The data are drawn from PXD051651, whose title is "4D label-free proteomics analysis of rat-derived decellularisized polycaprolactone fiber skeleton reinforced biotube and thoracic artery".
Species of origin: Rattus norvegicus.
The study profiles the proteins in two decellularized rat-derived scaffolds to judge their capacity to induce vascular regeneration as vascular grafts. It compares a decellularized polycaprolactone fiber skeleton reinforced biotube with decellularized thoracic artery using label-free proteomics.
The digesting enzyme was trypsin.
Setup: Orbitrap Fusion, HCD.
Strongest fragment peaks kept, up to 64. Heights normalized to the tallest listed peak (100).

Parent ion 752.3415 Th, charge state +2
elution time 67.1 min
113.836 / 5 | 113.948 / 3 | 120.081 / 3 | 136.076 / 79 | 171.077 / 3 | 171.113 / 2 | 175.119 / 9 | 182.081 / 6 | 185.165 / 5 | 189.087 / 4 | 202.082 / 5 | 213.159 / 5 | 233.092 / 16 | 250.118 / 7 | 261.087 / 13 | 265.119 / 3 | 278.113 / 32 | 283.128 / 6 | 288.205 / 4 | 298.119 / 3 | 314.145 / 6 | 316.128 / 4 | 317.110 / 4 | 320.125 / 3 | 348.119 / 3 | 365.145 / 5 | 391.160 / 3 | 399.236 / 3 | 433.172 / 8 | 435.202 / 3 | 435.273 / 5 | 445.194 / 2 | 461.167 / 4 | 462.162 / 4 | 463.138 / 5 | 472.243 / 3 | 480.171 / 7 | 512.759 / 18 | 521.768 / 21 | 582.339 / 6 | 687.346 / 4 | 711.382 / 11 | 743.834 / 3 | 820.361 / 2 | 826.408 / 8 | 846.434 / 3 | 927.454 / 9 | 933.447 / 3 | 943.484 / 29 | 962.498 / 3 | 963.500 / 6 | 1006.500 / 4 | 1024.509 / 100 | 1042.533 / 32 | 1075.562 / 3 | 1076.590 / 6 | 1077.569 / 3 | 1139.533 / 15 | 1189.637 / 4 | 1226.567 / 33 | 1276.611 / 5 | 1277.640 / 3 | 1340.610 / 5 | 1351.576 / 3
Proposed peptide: YNSDPTDEFFLR (confidence 99%)
Calculated monoisotopic mass: 1502.6678 Da | Precursor error: +0.4 ppm | Matched intensity: 63% | Backbone bonds with an ion: 11 of 11 | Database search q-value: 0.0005 | Measured neutral mass: 1502.668 Da | Order not shown by the fragments: none
Interpreted peaks:
113.836 / 5 unassigned | 113.948 / 3 unassigned | 120.081 / 3 imm F | 136.076 / 79 imm Y | 171.077 / 3 unassigned | 171.113 / 2 unassigned | 175.119 / 9 y1 | 182.081 / 6 unassigned | 185.165 / 5 unassigned | 189.087 / 4 unassigned | 202.082 / 5 int. NS | 213.159 / 5 unassigned | 233.092 / 16 unassigned | 250.118 / 7 a2 | 261.087 / 13 b2-17 | 265.119 / 3 unassigned | 278.113 / 32 b2 | 283.128 / 6 unassigned | 288.205 / 4 y2 | 298.119 / 3 unassigned | 314.145 / 6 unassigned | 316.128 / 4 unassigned | 317.110 / 4 int. NSD | 320.125 / 3 unassigned | 348.119 / 3 b3-17 | 365.145 / 5 b3 | 391.160 / 3 unassigned | 399.236 / 3 unassigned | 433.172 / 8 unassigned | 435.202 / 3 unassigned | 435.273 / 5 y3 | 445.194 / 2 unassigned | 461.167 / 4 unassigned | 462.162 / 4 b4-18 | 463.138 / 5 unassigned | 472.243 / 3 unassigned | 480.171 / 7 b4 | 512.759 / 18 y8^2 | 521.768 / 21 unassigned | 582.339 / 6 y4 | 687.346 / 4 unassigned | 711.382 / 11 y5 | 743.834 / 3 p-17^2 | 820.361 / 2 unassigned | 826.408 / 8 y6 | 846.434 / 3 unassigned | 927.454 / 9 y7 | 933.447 / 3 unassigned | 943.484 / 29 unassigned | 962.498 / 3 unassigned | 963.500 / 6 unassigned | 1006.500 / 4 y8-18 | 1024.509 / 100 y8 | 1042.533 / 32 unassigned | 1075.562 / 3 unassigned | 1076.590 / 6 unassigned | 1077.569 / 3 unassigned | 1139.533 / 15 y9 | 1189.637 / 4 unassigned | 1226.567 / 33 y10 | 1276.611 / 5 unassigned | 1277.640 / 3 unassigned | 1340.610 / 5 y11 | 1351.576 / 3 unassigned